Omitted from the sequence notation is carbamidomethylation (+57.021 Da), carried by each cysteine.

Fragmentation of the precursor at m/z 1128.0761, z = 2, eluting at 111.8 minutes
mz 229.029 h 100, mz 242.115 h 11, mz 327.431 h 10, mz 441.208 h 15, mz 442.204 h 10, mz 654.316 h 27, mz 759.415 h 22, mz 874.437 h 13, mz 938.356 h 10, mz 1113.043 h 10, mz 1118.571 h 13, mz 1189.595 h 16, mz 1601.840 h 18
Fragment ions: 759.415: y7, 874.437: y8 +D, 1118.571: y10 +ML, 1189.595: y11 +A, 1601.840: y15, 242.115: b2 +(ac)-AQ, 441.208: b4 +QA, 654.316: b6 +NV, 442.204: int(QQAN)
Peptide call: (ac)-AQQANVGELLAMLDSPMLGVR
ID confidence: high
Also possible: none found
Calculated monoisotopic mass: 2254.1450 Da
Precursor mass error: -3.2 ppm
Backbone bonds with an ion: 7 of 20
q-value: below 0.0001
Protein: Hamartin (TSC1, Q92574)
Protein positions: 2-22
Order not shown by the fragments: A1-Q2, Q3-A4, N5-V6, G7-L10, M12-L13, S15-R21

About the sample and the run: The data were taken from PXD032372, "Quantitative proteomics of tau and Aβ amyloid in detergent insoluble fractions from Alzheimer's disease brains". Organism of origin: Homo sapiens. Experimental condition: material: frontal cortex; clinical group: Alzheimer's disease. Cleaved with trypsin. MS2 spectra: HCD, acquired on Orbitrap Eclipse.